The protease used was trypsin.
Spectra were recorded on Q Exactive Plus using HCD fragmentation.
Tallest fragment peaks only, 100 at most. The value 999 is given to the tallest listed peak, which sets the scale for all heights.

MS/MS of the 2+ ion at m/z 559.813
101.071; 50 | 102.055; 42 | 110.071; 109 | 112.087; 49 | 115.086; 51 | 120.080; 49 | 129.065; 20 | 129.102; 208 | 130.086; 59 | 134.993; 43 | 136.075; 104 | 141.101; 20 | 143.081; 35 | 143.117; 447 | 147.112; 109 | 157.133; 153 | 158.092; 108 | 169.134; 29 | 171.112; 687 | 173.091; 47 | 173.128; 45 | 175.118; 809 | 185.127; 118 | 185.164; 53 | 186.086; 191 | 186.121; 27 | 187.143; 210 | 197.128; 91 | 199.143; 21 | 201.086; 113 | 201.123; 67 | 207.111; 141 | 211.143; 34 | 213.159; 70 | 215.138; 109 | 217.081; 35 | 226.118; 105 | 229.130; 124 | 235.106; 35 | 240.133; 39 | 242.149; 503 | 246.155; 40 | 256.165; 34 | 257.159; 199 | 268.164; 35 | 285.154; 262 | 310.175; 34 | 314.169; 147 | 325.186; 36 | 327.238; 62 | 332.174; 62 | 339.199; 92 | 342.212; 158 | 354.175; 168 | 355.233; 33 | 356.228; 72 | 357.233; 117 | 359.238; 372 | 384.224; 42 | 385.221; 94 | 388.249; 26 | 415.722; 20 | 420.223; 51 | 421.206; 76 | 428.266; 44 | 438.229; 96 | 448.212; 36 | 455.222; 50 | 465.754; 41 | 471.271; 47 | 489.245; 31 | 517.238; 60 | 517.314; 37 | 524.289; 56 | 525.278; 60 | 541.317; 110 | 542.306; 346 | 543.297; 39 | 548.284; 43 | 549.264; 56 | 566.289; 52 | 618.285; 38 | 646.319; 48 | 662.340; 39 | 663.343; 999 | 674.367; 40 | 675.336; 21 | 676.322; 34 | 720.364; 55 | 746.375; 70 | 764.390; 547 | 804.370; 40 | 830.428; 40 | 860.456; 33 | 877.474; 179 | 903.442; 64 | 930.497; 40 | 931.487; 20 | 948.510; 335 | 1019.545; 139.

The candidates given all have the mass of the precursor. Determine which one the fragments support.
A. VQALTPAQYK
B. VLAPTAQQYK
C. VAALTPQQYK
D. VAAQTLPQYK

Answer: C (VAALTPQQYK). The counts of b and y ions that match are 4 for A, 6 for B, 13 for C and 8 for D.

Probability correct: 0.99
Matched peaks:
y1 +K 147.11
y2 +Y 310.18
y3 +Q 438.23
y4 +Q 566.29
y5 +P 663.34
y5^2 332.17
y6 +T 764.39
y7 +L 877.47
y8 +A 948.51
y9 +A 1019.55
b2 +VA 171.11
b3 +A 242.15
b4 +L 355.23
y1-H2O 129.10
y1-NH3 130.09
y3-H2O 420.22
y3-NH3 421.21
y4-H2O 548.28
y4-NH3 549.26
y5-NH3 646.32
y6-H2O 746.38
y8-H2O 930.50
y8-NH3 931.49
y8-H2O^2 465.75
a2 143.12
a4 327.24
internal AA-CO 115.09
internal AA 143.08
internal AL-CO 157.13
internal AL 185.13
internal LT-CO 187.14
internal LT-H2O 197.13
internal LT 215.14
internal PQ 226.12
internal AAL 256.17
internal PQQ 354.18
internal TPQQ 455.22
internal PQQY 517.24
Imm-Q 101.07
Imm-Y 136.08